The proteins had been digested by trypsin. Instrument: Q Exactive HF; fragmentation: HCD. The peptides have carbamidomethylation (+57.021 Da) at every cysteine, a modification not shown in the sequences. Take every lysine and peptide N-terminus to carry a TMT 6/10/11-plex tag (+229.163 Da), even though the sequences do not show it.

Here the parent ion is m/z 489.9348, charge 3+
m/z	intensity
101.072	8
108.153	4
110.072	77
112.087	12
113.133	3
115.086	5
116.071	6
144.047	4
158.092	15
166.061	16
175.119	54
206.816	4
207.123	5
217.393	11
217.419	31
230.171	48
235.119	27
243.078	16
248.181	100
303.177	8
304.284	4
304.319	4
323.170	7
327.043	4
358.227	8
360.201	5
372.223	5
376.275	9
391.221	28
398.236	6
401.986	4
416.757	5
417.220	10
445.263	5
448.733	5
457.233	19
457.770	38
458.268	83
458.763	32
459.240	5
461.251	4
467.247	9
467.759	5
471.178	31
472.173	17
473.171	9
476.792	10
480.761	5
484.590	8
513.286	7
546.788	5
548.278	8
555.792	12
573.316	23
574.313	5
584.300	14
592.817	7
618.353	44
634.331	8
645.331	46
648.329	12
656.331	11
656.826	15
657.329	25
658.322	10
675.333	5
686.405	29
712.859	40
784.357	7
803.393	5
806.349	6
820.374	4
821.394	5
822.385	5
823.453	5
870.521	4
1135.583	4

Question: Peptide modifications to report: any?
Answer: The answer is no.

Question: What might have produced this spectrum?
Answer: QSQLHPSSAQR (almost certain, 99%)

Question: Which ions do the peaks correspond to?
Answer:
* 175.12 = y1
* 303.18 = y2
* 461.25 = y4
* 548.28 = y5
* 645.33 = y6
* 323.17 = y6^2
* 555.79 = y10^2
* 358.23 = b1
* 445.26 = b2
* 573.32 = b3
* 686.41 = b4
* 823.45 = b5
* 158.09 = y1-17
* 546.79 = y10-18^2
* 574.31 = b9-18^2
* 101.07 = imm(Q)
* 110.07 = imm(H)
* 112.09 = imm(R-17)
* 230.17 = intact tag

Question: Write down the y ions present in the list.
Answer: y1, y2, y4, y5, y6 and y10.

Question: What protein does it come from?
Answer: Adenomatous polyposis coli protein (Apc, P70478), residues 1226 to 1236.